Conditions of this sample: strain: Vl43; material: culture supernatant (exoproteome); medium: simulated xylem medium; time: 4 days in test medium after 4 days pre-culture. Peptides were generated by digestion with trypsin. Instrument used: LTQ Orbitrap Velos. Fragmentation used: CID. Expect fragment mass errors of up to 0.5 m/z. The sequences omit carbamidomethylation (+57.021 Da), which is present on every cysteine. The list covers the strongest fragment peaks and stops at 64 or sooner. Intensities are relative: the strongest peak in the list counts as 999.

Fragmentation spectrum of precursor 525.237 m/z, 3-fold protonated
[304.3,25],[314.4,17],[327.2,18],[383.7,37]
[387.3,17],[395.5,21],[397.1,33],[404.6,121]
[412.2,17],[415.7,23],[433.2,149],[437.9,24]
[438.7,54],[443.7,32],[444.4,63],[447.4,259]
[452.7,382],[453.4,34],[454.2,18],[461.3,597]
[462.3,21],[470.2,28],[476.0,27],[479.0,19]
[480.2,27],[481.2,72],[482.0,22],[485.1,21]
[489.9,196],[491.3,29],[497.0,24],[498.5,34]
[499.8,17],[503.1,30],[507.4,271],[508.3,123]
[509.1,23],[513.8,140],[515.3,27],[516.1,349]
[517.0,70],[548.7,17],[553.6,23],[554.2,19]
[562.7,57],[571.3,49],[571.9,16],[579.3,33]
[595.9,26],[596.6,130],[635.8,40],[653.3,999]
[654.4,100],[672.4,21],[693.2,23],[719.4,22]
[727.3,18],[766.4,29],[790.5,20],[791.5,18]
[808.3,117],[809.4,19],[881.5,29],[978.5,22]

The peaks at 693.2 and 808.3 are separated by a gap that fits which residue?
The spacing of 115.1 matches aspartate (D), whose residue mass is 115.0.

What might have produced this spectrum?
NNHNVNDIGYEER
Probability: 99%

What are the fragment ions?
y2: 304.3
y6++: 383.7
b7++: 404.6
y3: 433.2
b8++: 461.3
b4: 480.2
b9++: 489.9
b10++: 571.3
b11++: 635.8
y5: 653.3
y5 M+1: 654.4
b6: 693.2
y6: 766.4
b7: 808.3
b7 M+1: 809.4
y7: 881.5
b9: 978.5